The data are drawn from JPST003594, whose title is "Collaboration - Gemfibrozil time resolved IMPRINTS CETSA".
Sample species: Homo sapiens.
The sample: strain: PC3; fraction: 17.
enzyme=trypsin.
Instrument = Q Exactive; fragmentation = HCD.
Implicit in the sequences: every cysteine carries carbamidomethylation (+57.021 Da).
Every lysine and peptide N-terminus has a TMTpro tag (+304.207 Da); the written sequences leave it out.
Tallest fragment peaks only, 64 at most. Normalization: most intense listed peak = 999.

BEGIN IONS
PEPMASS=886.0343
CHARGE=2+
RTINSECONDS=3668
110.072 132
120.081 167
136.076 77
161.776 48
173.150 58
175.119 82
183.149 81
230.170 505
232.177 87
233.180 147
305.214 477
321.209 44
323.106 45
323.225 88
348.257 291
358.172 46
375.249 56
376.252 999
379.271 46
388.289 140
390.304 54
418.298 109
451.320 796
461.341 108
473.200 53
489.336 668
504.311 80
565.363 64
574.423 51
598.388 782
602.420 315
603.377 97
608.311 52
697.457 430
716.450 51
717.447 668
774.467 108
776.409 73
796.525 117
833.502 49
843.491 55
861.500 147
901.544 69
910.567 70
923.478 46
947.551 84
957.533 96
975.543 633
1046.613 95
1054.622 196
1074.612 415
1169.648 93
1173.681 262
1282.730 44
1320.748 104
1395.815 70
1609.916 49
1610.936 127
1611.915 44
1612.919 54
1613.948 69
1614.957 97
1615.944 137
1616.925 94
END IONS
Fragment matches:
| m/z | ion |
|---|---|
| 120.081 | imm(F) |
| 305.214 | cleaved tag |
| 348.257 | a1 |
| 358.172 | GSNV internal |
| 376.252 | b1 |
| 451.320 | y1 |
| 461.341 | a2 |
| 489.336 | b2 |
| 574.423 | a3 |
| 598.388 | y2 |
| 602.420 | b3 |
| 697.457 | y3 |
| 717.447 | b4 |
| 774.467 | b5 |
| 796.525 | y4 |
| 833.502 | a6 |
| 843.491 | b6-18 |
| 861.500 | b6 |
| 910.567 | y5 |
| 947.551 | a7 |
| 957.533 | b7-18 |
| 975.543 | b7 |
| 1046.613 | a8 |
| 1054.622 | y7 |
| 1074.612 | b8 |
| 1169.648 | y8 |
| 1173.681 | b9 |
| 1282.730 | y9 |
| 1320.748 | b10 |
| 1395.815 | y10 |
Matches:
* ALLDGSNVVFK: confident
PTMs: only the fixed ones
Share of listed intensity explained: 73%
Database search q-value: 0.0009
Precursor neutral mass: 1770.054 Da